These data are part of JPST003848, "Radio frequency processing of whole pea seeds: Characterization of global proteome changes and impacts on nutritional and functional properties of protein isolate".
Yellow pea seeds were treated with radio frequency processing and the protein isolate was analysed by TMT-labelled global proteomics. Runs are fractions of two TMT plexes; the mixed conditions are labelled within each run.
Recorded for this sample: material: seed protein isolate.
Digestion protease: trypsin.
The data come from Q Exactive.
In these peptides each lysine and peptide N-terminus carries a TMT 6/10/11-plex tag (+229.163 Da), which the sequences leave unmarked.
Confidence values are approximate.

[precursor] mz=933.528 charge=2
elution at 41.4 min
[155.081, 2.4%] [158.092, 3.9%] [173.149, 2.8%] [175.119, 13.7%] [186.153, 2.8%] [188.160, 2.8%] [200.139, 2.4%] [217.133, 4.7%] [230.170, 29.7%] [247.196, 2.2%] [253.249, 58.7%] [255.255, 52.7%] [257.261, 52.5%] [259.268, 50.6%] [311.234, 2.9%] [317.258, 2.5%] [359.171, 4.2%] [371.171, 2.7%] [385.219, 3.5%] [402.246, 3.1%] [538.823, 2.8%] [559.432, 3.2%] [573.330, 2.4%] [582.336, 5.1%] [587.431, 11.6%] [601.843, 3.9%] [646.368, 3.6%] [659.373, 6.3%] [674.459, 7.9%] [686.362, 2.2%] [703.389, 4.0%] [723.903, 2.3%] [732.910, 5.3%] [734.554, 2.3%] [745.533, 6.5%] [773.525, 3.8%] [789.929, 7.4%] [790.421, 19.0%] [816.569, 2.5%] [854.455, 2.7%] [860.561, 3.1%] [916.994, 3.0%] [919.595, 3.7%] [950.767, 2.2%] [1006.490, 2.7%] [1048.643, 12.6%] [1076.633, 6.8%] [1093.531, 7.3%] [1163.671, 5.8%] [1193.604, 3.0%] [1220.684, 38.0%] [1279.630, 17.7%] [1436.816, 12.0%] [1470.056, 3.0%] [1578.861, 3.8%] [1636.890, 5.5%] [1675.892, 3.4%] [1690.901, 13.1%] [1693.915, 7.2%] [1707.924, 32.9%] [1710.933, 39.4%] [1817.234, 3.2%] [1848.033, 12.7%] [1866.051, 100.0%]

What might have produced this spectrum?
1. KSVSSESGPFNLR | confident, 99%

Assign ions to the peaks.
158.092  y1-NH3
175.119  y1
230.170  tag ion
359.171  PFN internal
385.219  y3-NH3
402.246  y3
538.823  b6++
559.432  a1
573.330  b7-H2O++
582.336  b7++
587.431  b1
601.843  b8-H2O++
646.368  y5
659.373  b9++
674.459  b2
686.362  y6-NH3
703.389  y6
723.903  b10-H2O++
732.910  b10++
745.533  a3
773.525  b3
789.929  b11++
790.421  y7
860.561  b4
1006.490  y9
1048.643  a6
1076.633  b6
1093.531  y10
1163.671  b7
1220.684  b8
1279.630  y12
1578.861  b11
1866.051  p

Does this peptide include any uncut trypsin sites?
No cut occurred after K1, so the count is 1.

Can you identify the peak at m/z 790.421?
The ion y7 gives the peak at m/z 790.421; it corresponds to the last 7 residues (SGPFNLR), charge 1+.

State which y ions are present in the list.
y1, y3, y5, y6, y7, y9, y10 and y12.

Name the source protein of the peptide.
Provicilin (P02854, Pisum sativum), residues 232 to 244; the same sequence is also encoded elsewhere (other genes: 7).